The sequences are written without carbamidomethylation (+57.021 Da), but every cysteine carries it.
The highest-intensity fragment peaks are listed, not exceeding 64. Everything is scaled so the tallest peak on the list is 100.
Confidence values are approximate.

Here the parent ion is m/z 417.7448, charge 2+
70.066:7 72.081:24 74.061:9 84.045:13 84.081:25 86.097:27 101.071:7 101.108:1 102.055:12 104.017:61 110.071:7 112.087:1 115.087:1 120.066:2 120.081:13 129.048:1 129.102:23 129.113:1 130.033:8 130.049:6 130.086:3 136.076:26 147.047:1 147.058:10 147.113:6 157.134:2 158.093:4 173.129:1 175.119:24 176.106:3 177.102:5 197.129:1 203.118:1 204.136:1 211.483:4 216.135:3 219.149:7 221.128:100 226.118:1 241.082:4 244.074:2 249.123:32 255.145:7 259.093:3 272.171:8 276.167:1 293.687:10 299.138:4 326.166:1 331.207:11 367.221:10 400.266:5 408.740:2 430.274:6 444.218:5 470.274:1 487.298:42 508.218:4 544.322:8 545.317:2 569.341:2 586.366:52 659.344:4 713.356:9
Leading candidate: TFVSKPR (confidence 0.99)
Mods: none | Precursor error: -1.1 ppm | Bond coverage: 6 of 6 | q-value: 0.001 | Order taken from the database: none
Fragment ions:
imm P	70.066
imm V	72.081
a1	74.061
imm K-NH3	84.081
imm K	101.108
imm R-NH3	112.087
imm F	120.081
imm R	129.113
y1-NH3	158.093
y1	175.119
int SK	216.135
a2	221.128
b2	249.123
y2-NH3	255.145
y2	272.171
y5^2	293.687
y6^2	367.221
y3	400.266
prec-H2O^2	408.740
y4-NH3	470.274
y4	487.298
y5-NH3	569.341
y5	586.366

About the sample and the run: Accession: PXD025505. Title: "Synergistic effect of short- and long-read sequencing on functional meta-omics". Experimental condition: organism: human gut metagenome; material: feces; clinical group: healthy; extract: protein fraction from sequential DNA/RNA/protein extraction, in-gel tryptic digest. Digestion: trypsin. Acquired on Q Exactive HF.